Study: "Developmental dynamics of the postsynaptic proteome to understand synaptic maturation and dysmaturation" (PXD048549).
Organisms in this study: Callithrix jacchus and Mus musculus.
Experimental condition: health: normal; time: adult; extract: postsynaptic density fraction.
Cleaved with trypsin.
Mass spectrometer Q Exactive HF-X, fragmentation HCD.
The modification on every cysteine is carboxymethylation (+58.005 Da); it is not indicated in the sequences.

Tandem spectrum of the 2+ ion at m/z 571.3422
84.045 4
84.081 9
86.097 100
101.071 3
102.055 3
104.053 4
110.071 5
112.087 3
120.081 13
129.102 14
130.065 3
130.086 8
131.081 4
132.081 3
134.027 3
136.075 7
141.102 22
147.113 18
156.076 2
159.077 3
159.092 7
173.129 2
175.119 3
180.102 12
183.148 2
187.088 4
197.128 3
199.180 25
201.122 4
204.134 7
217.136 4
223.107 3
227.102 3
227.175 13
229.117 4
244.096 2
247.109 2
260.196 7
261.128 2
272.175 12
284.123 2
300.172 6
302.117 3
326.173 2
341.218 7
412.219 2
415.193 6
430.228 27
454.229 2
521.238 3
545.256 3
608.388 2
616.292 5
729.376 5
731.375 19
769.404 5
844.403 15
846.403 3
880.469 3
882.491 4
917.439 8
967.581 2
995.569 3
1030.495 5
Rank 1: RPLIQCLLK
Match confidence: 95%
Modified residues: only the fixed ones | Mass error: +0.8 ppm | Share of listed intensity explained: 37% | Bonds covered: 4 of 8 | Neutral mass: 1140.670 Da
Fragment matches:
86.097 Imm-L/I
147.113 y1
129.102 y1-H2O
84.081 Imm-K-NH3
130.086 y1-NH3
260.196 y2
769.404 b6
882.491 b7
84.045 Imm-Q-NH3
101.071 Imm-Q
995.569 b8
112.087 Imm-R-NH3
967.581 a8
608.388 b5